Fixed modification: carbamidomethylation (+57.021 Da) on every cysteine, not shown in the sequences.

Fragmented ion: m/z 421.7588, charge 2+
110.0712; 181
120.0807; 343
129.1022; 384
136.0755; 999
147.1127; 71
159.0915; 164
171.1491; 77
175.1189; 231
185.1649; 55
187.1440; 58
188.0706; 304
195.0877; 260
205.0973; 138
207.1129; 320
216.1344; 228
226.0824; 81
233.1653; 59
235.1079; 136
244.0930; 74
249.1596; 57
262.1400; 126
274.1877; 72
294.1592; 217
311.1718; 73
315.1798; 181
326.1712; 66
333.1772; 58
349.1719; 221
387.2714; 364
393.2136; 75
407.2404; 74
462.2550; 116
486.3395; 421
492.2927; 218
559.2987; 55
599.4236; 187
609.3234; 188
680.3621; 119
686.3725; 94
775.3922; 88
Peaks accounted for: 175.1189 y1, 274.1877 y2, 387.2714 y3, 486.3395 y4, 599.4236 y5, 244.0930 b2, 226.0824 b2-H2O
Likeliest peptide: ENIVLVR (almost certain)
Modified residues: none; Formula: C37H67N11O11; Precursor error: +1.1 ppm; Bonds covered: 5 of 6; Specificity: one end was not made by the enzyme

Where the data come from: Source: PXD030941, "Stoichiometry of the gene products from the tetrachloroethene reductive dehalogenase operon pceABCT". Cell-free extracts and soluble and membrane fractions from cultures grown on H2 with tetrachloroethene were analysed by discovery shotgun proteomics. These runs guided peptide selection for a targeted, heavy-peptide quantification. The protease used was trypsin. The measurements were made on Orbitrap Exploris 480.